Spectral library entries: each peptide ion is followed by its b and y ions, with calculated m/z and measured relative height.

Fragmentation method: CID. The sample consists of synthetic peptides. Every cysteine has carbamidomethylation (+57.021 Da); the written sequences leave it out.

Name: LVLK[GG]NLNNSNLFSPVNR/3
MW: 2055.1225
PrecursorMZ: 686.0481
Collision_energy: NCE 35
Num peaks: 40
213.160 50 b2
243.145 30 y4++
286.661 20 y5++
289.162 10 y2
326.244 60 b3
341.716 10 b5++
360.195 30 y6++
388.230 20 y3
416.737 20 y7++
455.279 30 b7++
473.759 30 y8++
485.283 400 y4
512.301 20 b8++
517.275 20 y9++
555.817 60 b9++
568.382 80 b4
572.315 779 y5
574.296 60 y10++
612.838 100 b10++
631.318 90 y11++
669.380 420 b11++
719.383 999 y6
742.915 150 b12++
744.881 50 y13++
786.431 100 b13++
795.509 90 b6
832.468 140 y7
834.957 30 b14++
865.950 70 y14++
884.491 20 b15++
909.552 60 b7
922.492 210 y15++
941.513 20 b16++
946.510 70 y8
972.026 20 y16++
1023.595 30 b8
1033.542 20 y9
1110.627 20 b9
1224.670 20 b10
1337.754 10 b11

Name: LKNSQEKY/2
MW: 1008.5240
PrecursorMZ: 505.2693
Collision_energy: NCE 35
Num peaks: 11
182.081 139 y1
242.186 325 b2
310.176 93 y2
350.685 23 b6++
384.680 46 y6++
414.732 999 b7++
448.727 395 y7++
700.362 93 b6
768.352 697 y6
828.457 163 b7
896.447 46 y7

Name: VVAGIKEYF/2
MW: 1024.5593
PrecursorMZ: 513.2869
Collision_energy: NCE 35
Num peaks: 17
166.086 130 y1
199.144 300 b2
270.181 100 b3
327.203 30 b4
329.150 40 y2
414.219 80 y7++
430.747 90 b8++
440.287 110 b5
463.753 20 y8++
568.382 20 b6
586.287 150 y4
697.424 40 b7
699.371 50 y5
756.393 210 y6
827.430 999 y7
860.488 340 b8
926.498 20 y8

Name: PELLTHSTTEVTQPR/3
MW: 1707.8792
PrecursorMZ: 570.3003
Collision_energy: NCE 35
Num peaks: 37
175.119 23 y1
227.103 230 b2
272.172 207 y2
300.677 11 y5++
340.187 115 b3
346.192 115 b6++
389.708 149 b7++
400.230 161 y3
415.722 23 y7++
440.232 69 b8++
453.271 57 b4
466.246 11 y8++
490.756 92 b9++
501.278 620 y4
509.762 34 y9++
554.318 80 b5
555.277 333 b10++
578.291 34 y10++
600.346 402 y5
604.812 230 b11++
628.815 92 y11++
655.335 92 b12++
685.357 149 y12++
691.377 115 b6
719.365 92 b13++
729.389 276 y6
741.899 999 y13++
767.891 23 b14++
778.409 23 b7
806.420 253 y14++
830.437 218 y7
879.457 57 b8
931.484 103 y8
980.505 23 b9
1018.516 103 y9
1109.547 69 b10
1208.616 11 b11

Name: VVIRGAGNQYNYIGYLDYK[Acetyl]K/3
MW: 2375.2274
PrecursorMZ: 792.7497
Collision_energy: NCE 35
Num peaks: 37
317.218 20 y2
448.259 20 b9++
464.742 10 y7++
468.329 10 b4
480.282 90 y3
521.284 90 y8++
529.791 60 b10++
586.812 130 b11++
595.309 330 y4
596.388 120 b6
602.816 50 y9++
653.409 20 b7
659.838 200 y10++
668.344 579 b12++
708.393 220 y5
724.886 609 b13++
741.369 60 y11++
753.397 230 b14++
767.452 20 b8
834.928 260 b15++
871.456 230 y6
891.470 340 b16++
895.511 70 b9
928.477 999 y7
948.984 130 b17++
954.960 10 y16++
1030.515 70 b18++
1033.010 20 y17++
1041.562 320 y8
1058.574 70 b10
1089.553 50 y18++
1115.568 320 b19++
1172.617 40 b11
1204.625 90 y9
1318.668 70 y10
1335.680 70 b12
1448.765 20 b13

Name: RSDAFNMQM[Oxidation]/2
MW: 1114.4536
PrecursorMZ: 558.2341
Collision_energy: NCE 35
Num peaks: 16
166.053 214 y1
244.140 24 b2
294.112 285 y2
359.167 71 b3
411.682 119 b7++
425.152 380 y3
430.204 309 b4
475.711 309 b8++
539.195 571 y4
577.273 714 b5
686.264 166 y5
691.316 666 b6
757.301 48 y6
822.356 738 b7
872.328 24 y7
950.415 999 b8

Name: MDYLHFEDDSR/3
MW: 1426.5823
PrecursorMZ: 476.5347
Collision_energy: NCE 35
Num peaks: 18
247.075 120 b2
262.151 230 y2
330.644 30 b5++
377.178 30 y3
384.662 40 y6++
404.178 20 b6++
410.138 30 b3
453.191 80 y7++
468.700 70 b7++
492.205 40 y4
509.733 110 y8++
526.213 20 b8++
583.727 160 b9++
591.265 559 y9++
621.247 30 y5
648.778 999 y10++
660.281 20 b5
768.316 40 y6

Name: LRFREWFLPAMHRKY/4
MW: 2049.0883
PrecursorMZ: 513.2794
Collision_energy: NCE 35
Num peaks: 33
182.081 85 y1
270.192 42 b2
287.185 106 b4++
302.172 234 y4++
310.176 21 y2
351.706 128 b5++
367.692 213 y5++
383.550 21 b8+++
403.211 21 y6++
417.261 21 b3
439.580 42 b10+++
444.746 85 b6++
451.737 361 y7++
466.277 191 y3
483.260 21 b11+++
493.252 85 y11+++
518.280 319 b7++
528.947 42 b12+++
573.362 42 b4
574.822 829 b8++
580.980 170 b13+++
581.813 170 y9++
594.308 128 y13+++
603.336 617 y4
623.348 829 b9++
658.867 999 b10++
674.853 42 y10++
724.387 617 b11++
734.377 234 y5
739.374 42 y11++
805.414 85 y6
870.967 21 b13++
902.466 106 y7

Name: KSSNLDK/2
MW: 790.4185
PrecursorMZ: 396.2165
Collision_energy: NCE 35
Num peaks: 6
147.113 147 y1
262.140 59 y2
530.293 29 b5
576.299 206 y5
645.320 294 b6
663.331 999 y6

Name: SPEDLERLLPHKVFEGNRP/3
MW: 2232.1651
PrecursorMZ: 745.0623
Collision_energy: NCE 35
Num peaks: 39
272.172 20 y2
314.135 30 b3
414.198 40 b7++
429.162 60 b4
443.236 210 y4
470.740 60 b8++
473.759 170 y8++
527.282 70 b9++
542.246 110 b5
572.279 150 y5
575.809 70 b10++
590.815 440 y10++
644.338 240 b11++
647.357 60 y11++
671.288 80 b6
703.899 60 y12++
708.386 999 b12++
719.347 649 y6
757.920 220 b13++
781.949 150 y13++
818.416 789 y7
827.389 50 b7
831.454 60 b14++
846.471 80 y14++
895.975 260 b15++
903.013 50 y15++
924.486 30 b16++
940.473 150 b8
946.510 310 y8
960.526 160 y16++
981.508 30 b17++
1025.047 50 y17++
1053.557 869 b9
1059.558 80 b18++
1073.574 10 y18++
1083.569 90 y9
1150.610 20 b10
1180.622 110 y10
1287.669 90 b11

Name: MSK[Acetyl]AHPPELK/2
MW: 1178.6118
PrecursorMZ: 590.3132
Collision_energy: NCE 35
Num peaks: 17
260.197 280 y2
360.706 20 y6++
389.239 110 y3
460.222 180 b4
481.277 200 y8++
486.292 110 y4
517.260 40 b9++
524.793 190 y9++
583.345 999 y5
597.281 300 b5
694.334 50 b6
720.404 250 y6
791.441 210 y7
920.429 699 b8
961.547 50 y8
1033.514 280 b9
1048.579 40 y9

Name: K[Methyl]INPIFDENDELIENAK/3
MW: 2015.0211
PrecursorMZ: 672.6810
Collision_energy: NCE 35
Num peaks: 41
218.150 20 y2
256.202 10 b2
290.694 20 b5++
332.193 150 y3
344.205 30 y6++
364.229 20 b6++
370.245 120 b3
408.727 10 y7++
461.235 759 y4
466.240 20 y8++
467.298 10 b4
486.263 80 b8++
523.262 80 y9++
543.285 110 b9++
574.320 829 y5
580.382 230 b5
587.783 70 y10++
600.798 290 b10++
645.296 70 y11++
665.320 190 b11++
687.404 470 y6
718.831 90 y12++
721.862 999 b12++
727.450 180 b6
778.404 589 b13++
816.446 180 y7
823.899 100 y14++
842.477 380 b7
880.921 20 y15++
899.947 160 b15++
931.473 140 y8
935.465 200 b16++
971.520 100 b8
1045.516 70 y9
1085.563 50 b9
1174.559 10 y10
1200.589 30 b10
1289.586 30 y11
1329.632 30 b11
1436.654 30 y12
1442.716 20 b12

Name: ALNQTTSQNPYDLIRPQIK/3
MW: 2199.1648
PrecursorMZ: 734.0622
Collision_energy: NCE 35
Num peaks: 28
243.158 40 y4++
299.171 30 b3
427.230 60 b4
434.292 30 y7++
485.308 30 y4
491.806 20 y8++
528.278 70 b5
573.338 20 y9++
621.864 130 y10++
629.325 80 b6
641.409 40 y5
678.885 290 y11++
716.357 340 b7
742.915 80 y12++
754.493 20 y6
786.431 470 y13++
836.954 969 y14++
844.416 40 b8
858.439 30 b15++
867.577 30 y7
887.478 999 y15++
906.966 30 b16++
951.508 330 y16++
958.459 20 b9
970.995 20 b17++
982.604 20 y8
1008.529 350 y17++
1027.537 30 b18++

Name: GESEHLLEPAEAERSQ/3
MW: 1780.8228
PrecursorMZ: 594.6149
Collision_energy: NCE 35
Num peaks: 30
234.108 40 y2
295.648 30 y5++
360.170 40 y6++
383.690 10 b7++
390.210 120 y3
395.688 10 y7++
444.215 999 y8++
448.211 100 b8++
496.738 140 b9++
508.736 160 y9++
519.252 340 y4
532.256 549 b10++
540.205 40 b5
565.278 20 y10++
590.289 170 y5
621.820 20 y11++
632.296 310 b12++
653.289 40 b6
690.349 20 y12++
696.818 50 b13++
719.332 310 y6
754.871 90 y13++
766.373 160 b7
774.868 210 b14++
790.369 80 y7
798.387 80 y14++
818.384 380 b15++
887.422 100 y8
895.416 619 b8
1063.505 80 b10